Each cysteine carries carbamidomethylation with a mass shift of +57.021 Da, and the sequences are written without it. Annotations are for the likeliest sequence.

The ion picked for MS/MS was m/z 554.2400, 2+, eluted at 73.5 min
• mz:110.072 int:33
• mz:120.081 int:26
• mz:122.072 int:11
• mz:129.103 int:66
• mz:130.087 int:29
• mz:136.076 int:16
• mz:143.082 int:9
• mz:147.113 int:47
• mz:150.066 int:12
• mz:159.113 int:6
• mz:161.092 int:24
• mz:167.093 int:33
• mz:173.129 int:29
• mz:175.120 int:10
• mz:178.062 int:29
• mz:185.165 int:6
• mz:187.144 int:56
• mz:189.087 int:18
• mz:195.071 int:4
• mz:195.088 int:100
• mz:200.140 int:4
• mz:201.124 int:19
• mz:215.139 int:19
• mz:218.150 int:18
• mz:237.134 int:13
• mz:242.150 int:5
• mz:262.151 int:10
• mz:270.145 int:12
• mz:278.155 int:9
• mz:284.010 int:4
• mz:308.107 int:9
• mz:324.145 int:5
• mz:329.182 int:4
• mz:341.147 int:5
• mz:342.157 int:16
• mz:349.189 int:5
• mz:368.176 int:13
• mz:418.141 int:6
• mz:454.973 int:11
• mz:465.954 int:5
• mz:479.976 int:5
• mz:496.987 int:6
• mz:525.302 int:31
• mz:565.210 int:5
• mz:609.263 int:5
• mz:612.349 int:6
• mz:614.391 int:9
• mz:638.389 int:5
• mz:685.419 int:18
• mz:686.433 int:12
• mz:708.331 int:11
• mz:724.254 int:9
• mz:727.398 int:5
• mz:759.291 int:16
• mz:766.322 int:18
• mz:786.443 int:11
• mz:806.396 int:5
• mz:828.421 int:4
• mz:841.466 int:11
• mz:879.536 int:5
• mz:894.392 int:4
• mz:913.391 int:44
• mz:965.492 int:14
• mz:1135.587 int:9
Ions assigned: 110.072 [immonium H], 120.081 [immonium F], 129.103 [y1-H2O], 130.087 [y1-NH3], 147.113 [y1], 167.093 [a2], 195.088 [b2], 200.140 [y2-H2O], 201.124 [y2-NH3], 218.150 [y2], 324.145 [b3-H2O], 342.157 [b3], 349.189 [y3], 418.141 [internal-CQE], 565.210 [internal-FCQE], 759.291 [b6], 766.322 [y6], 913.391 [y7]
Ranked matches: {"GHFCQEMAK": "almost certain"}
Elemental formula: C46H70N14O14S2
Stretches of unproven order: G1-H2, C4-E6

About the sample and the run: Taxon: Homo sapiens. Recorded for this sample: strain: HEK293T; material: cells; method: Q Exactive, data-dependent MS/MS. Fragmented using HCD.